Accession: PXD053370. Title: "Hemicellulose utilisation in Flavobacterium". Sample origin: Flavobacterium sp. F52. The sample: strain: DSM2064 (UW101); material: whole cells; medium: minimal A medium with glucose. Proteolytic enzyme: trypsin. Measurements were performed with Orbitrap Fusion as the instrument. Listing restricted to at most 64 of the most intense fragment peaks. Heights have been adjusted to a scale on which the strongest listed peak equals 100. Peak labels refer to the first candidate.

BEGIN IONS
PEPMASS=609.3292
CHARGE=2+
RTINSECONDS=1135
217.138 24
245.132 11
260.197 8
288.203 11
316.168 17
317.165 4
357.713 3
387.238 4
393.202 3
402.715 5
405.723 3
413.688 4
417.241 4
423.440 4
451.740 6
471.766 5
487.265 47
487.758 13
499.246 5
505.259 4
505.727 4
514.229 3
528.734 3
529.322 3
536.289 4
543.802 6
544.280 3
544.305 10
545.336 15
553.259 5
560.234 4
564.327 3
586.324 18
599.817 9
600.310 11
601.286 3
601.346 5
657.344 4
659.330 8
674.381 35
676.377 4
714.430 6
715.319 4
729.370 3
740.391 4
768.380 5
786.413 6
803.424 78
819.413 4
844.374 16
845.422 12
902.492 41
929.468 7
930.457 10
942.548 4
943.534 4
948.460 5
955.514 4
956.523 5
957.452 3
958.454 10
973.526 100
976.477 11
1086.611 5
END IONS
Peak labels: 288.203 [y2 +IR]; 417.241 [y3 +E]; 545.336 [y4 +K]; 674.381 [y5 +E]; 803.424 [y6 +E]; 902.492 [y7 +V]; 973.526 [y8 +A]; 487.265 [y8++]; 1086.611 [y9 +I]; 543.802 [y9++]; 245.132 [b2 +MI]; 316.168 [b3 +A]; 544.280 [b5 +VE]; 930.457 [b8 +EKE]; 955.514 [y8-H2O]; 217.138 [a2]
Peptide call: MIAVEEKEIR
Assignment confidence: 99%
Elemental formula: C52H92N14O17S | Calculated mass: 1216.6486 Da | Mass error: -3.9 ppm | Intensity explained: 59% | Bond coverage: 8 of 9 | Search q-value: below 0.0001 | Precursor neutral mass: 1216.644 Da